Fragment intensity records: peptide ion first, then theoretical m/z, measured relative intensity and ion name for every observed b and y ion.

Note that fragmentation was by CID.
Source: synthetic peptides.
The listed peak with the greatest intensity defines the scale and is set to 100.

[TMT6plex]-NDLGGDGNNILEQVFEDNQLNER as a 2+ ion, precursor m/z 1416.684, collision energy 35
* 418.20, 1 <y3>
* 459.24, 25 <b2>
* 531.29, 3 <y4>
* 572.32, 9 <b3>
* 629.35, 7 <b4>
* 659.35, 3 <y5>
* 686.37, 6 <b5>
* 773.39, 70 <y6>
* 801.39, 100 <b6>
* 858.42, 3 <b7>
* 888.42, 20 <y7>
* 972.46, 11 <b8>
* 1017.46, 14 <y8>
* 1086.50, 25 <b9>
* 1131.03, 1 <y20++>
* 1164.53, 42 <y9>
* 1199.59, 28 <b10>
* 1263.60, 21 <y10>
* 1312.67, 23 <b11>
* 1391.66, 13 <y11>
* 1441.71, 22 <b12>
* 1520.70, 22 <y12>
* 1569.77, 20 <b13>
* 1633.78, 28 <y13>
* 1668.84, 20 <b14>
* 1746.87, 7 <y14>
* 1815.91, 9 <b15>
* 1860.91, 7 <y15>
* 1944.95, 10 <b16>
* 1974.95, 2 <y16>

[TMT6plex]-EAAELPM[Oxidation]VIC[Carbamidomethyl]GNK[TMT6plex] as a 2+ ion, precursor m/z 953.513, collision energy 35
* 359.21, 9 <b1>
* 376.28, 6 <y1>
* 430.25, 9 <b2>
* 490.32, 3 <y2>
* 501.29, 16 <b3>
* 547.34, 9 <y3>
* 582.31, 1 <y8++>
* 630.33, 75 <b4>
* 638.85, 1 <y9++>
* 707.37, 23 <y4>
* 743.41, 100 <b5>
* 774.41, 2 <y12++>
* 820.45, 38 <y5>
* 840.47, 3 <b6>
* 919.52, 7 <y6>
* 987.50, 4 <b7>
* 1066.56, 3 <y7>
* 1086.57, 9 <b8>
* 1163.61, 66 <y8>
* 1199.65, 8 <b9>
* 1276.70, 14 <y9>
* 1359.68, 2 <b10>
* 1405.74, 6 <y10>
* 1476.78, 4 <y11>
* 1530.75, 3 <b12>
* 1547.81, 5 <y12>

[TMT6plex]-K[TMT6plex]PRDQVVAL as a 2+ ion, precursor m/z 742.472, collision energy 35
* 478.31, 65 <b4++>
* 529.33, 3 <y5>
* 542.34, 18 <b5++>
* 587.43, 36 <b1>
* 591.87, 38 <b6++>
* 641.41, 100 <b7++>
* 676.92, 93 <b8++>
* 684.48, 2 <b2>
* 800.46, 1 <y7>
* 840.58, 2 <b3>
* 897.52, 55 <y8>
* 955.61, 21 <b4>
* 1083.67, 2 <b5>
* 1182.74, 4 <b6>
* 1281.80, 1 <b7>

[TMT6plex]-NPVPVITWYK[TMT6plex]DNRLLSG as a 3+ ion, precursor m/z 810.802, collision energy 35
* 344.21, 19 <b1>
* 441.27, 5 <b2>
* 540.33, 20 <b3>
* 545.34, 2 <y5>
* 566.34, 2 <y8++>
* 637.39, 2 <b4>
* 647.87, 4 <y9++>
* 659.38, 61 <y6>
* 736.46, 12 <b5>
* 740.91, 6 <y10++>
* 774.41, 11 <y7>
* 791.43, 11 <y11++>
* 829.00, 6 <b10++>
* 847.97, 5 <y12++>
* 849.54, 6 <b6>
* 886.51, 100 <b11++>
* 897.51, 1 <y13++>
* 943.53, 6 <b12++>
* 946.04, 46 <y14++>
* 950.59, 6 <b7>
* 995.57, 2 <y15++>
* 1021.58, 1 <b13++>
* 1044.10, 54 <y16++>
* 1078.12, 1 <b14++>
* 1131.67, 5 <y8>
* 1134.67, 2 <b15++>
* 1136.67, 20 <b8>
* 1294.73, 5 <y9>
* 1480.81, 2 <y10>
* 1581.86, 3 <y11>
* 1891.06, 3 <y14>

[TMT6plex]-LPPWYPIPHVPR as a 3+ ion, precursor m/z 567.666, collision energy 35
* 254.65, 6 <y4++>
* 272.17, 5 <y2>
* 303.18, 47 <y5++>
* 343.25, 8 <b1>
* 371.24, 7 <y3>
* 408.25, 47 <y7++>
* 440.31, 3 <b2>
* 489.78, 22 <y8++>
* 508.30, 5 <y4>
* 605.35, 100 <y5>
* 665.88, 5 <b9++>
* 679.87, 6 <y11++>
* 715.41, 9 <b10++>
* 718.44, 7 <y6>
* 723.44, 59 <b4>
* 815.49, 68 <y7>
* 886.50, 67 <b5>
* 978.55, 3 <y8>
* 1096.64, 8 <b7>

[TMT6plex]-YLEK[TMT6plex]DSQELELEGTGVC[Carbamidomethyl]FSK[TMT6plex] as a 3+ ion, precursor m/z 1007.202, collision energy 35
* 376.28, 13 <y1>
* 393.23, 3 <b1>
* 463.31, 14 <y2>
* 463.75, 3 <y6++>
* 496.81, 1 <b4++>
* 506.32, 4 <b2>
* 554.33, 45 <b5++>
* 597.84, 2 <b6++>
* 607.31, 2 <y9++>
* 610.38, 17 <y3>
* 635.36, 7 <b3>
* 661.87, 4 <b7++>
* 663.85, 3 <y10++>
* 726.39, 29 <b8++>
* 728.37, 2 <y11++>
* 770.41, 59 <y4>
* 782.93, 29 <b9++>
* 784.91, 5 <y12++>
* 847.46, 85 <b10++>
* 869.48, 17 <y5>
* 904.00, 66 <b11++>
* 913.46, 6 <y14++>
* 926.50, 42 <y6>
* 956.98, 8 <y15++>
* 968.52, 100 <b12++>
* 992.62, 3 <b4>
* 997.03, 9 <b13++>
* 1014.49, 2 <y16++>
* 1027.54, 13 <y7>
* 1047.55, 21 <b14++>
* 1076.06, 27 <b15++>
* 1084.57, 44 <y8>
* 1107.65, 7 <b5>
* 1125.60, 38 <b16++>
* 1193.12, 10 <y17++>
* 1194.68, 3 <b6>
* 1205.61, 13 <b17++>
* 1213.61, 19 <y9>
* 1257.64, 4 <y18++>
* 1279.15, 11 <b18++>
* 1314.19, 4 <y19++>
* 1322.74, 12 <b7>
* 1326.69, 13 <y10>
* 1451.78, 4 <b8>
* 1455.74, 4 <y11>
* 1564.86, 3 <b9>
* 1568.82, 4 <y12>
* 1693.90, 4 <b10>
* 1697.86, 1 <y13>
* 1806.99, 3 <b11>
* 1912.95, 6 <y15>
* 1936.03, 1 <b12>
* 1993.05, 2 <b13>

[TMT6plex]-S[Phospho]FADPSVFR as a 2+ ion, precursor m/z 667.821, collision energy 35
* 397.17, 2 <b1>
* 605.34, 100 <y5>
* 615.27, 3 <b3>
* 720.37, 2 <y6>
* 730.30, 51 <b4>
* 791.40, 1 <y7>
* 938.47, 4 <y8>

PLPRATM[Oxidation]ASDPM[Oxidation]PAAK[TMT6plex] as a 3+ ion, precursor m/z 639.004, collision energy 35
* 308.20, 18 <b3>
* 376.28, 11 <y1>
* 381.72, 2 <y5++>
* 427.73, 1 <b8++>
* 430.25, 100 <y6++>
* 447.31, 17 <y2>
* 464.30, 1 <b4>
* 471.25, 1 <b9++>
* 487.76, 7 <y7++>
* 518.35, 6 <y3>
* 528.76, 11 <b10++>
* 531.28, 2 <y8++>
* 535.34, 2 <b5>
* 566.80, 2 <y9++>
* 577.29, 5 <b11++>
* 615.40, 96 <y4>
* 650.80, 28 <b12++>
* 690.84, 2 <y11++>
* 699.33, 2 <b13++>
* 726.36, 3 <y12++>
* 734.85, 11 <b14++>
* 762.44, 2 <y5>
* 770.37, 7 <b15++>
* 783.42, 3 <b7>
* 852.93, 10 <y14++>
* 854.46, 4 <b8>
* 859.49, 10 <y6>
* 941.49, 4 <b9>
* 1056.51, 61 <b10>
* 1300.60, 5 <b12>

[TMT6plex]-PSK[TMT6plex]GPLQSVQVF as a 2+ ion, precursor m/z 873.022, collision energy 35
* 519.84, 2 <b6++>
* 583.87, 12 <b7++>
* 627.38, 16 <b8++>
* 676.92, 24 <b9++>
* 740.95, 100 <b10++>
* 771.51, 3 <b3>
* 790.48, 64 <b11++>
* 828.53, 2 <b4>
* 1038.67, 3 <b6>
* 1166.73, 3 <b7>
* 1253.76, 1 <b8>
* 1352.83, 4 <b9>

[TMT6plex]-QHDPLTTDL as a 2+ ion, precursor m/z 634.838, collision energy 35
* 247.13, 4 <y2>
* 348.18, 2 <y3>
* 354.19, 6 <b4++>
* 358.23, 2 <b1>
* 410.73, 19 <b5++>
* 449.22, 7 <y4>
* 461.25, 12 <b6++>
* 495.29, 10 <b2>
* 511.78, 9 <b7++>
* 562.31, 2 <y5>
* 569.29, 100 <b8++>
* 610.31, 49 <b3>
* 659.36, 24 <y6>
* 707.37, 2 <b4>
* 774.39, 3 <y7>
* 820.45, 30 <b5>
* 921.50, 10 <b6>
* 1022.55, 2 <b7>

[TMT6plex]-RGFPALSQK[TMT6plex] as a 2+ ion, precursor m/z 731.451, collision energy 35
* 344.21, 42 <b4++>
* 376.28, 41 <y1>
* 379.73, 1 <b5++>
* 386.27, 35 <b1>
* 436.77, 3 <y6++>
* 443.29, 7 <b2>
* 479.79, 3 <b7++>
* 504.33, 19 <y2>
* 538.82, 3 <y8++>
* 543.82, 4 <b8++>
* 590.36, 32 <b3>
* 591.37, 58 <y3>
* 687.41, 15 <b4>
* 704.45, 27 <y4>
* 758.45, 14 <b5>
* 775.49, 8 <y5>
* 871.54, 30 <b6>
* 872.54, 100 <y6>
* 958.57, 11 <b7>
* 1019.61, 17 <y7>
* 1076.63, 97 <y8>
* 1086.63, 29 <b8>